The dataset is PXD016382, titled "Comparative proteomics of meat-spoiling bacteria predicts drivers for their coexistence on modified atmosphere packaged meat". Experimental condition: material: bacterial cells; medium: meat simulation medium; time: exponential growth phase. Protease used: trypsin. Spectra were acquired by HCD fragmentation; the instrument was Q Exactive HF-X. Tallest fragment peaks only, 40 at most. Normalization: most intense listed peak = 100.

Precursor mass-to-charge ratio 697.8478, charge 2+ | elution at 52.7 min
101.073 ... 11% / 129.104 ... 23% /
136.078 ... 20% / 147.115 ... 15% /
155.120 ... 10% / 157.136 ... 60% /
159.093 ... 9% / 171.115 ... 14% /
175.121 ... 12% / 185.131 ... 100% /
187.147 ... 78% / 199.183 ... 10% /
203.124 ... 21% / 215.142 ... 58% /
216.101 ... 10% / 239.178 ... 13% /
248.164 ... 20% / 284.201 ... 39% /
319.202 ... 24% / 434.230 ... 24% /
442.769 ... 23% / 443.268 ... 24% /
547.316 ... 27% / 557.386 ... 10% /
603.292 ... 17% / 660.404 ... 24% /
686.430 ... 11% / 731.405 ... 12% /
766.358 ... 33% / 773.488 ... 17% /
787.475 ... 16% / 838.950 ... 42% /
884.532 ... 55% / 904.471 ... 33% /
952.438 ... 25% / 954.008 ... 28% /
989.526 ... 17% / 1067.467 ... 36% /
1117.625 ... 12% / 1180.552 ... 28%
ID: TLLDWYNQEGR
ID confidence: 99%
Modifications: none
Chemical formula: C62H91N17O20
Theoretical neutral mass: 1393.6626 Da
Share of listed intensity explained: 31%
Backbone bonds with an ion: 6 of 10
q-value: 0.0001
Neutral mass: 1393.681 Da
Ions assigned: a2+ (187.147); b2+ (215.142); y8+ (1067.467); y6+ (766.358); y9+ (1180.552); y7+ (952.438); immonium Y (136.078); y5+ (603.292); y1+ (175.121); immonium Q (101.073); immonium W (159.093)
Further peaks fit a co-eluting peptide: KNDGQTIYDGLPTEVALVR, charge 3, m/z 697.04; its peaks: y5+ (557.386); y6+ (686.430); y7+ (787.475); y8+ (884.532)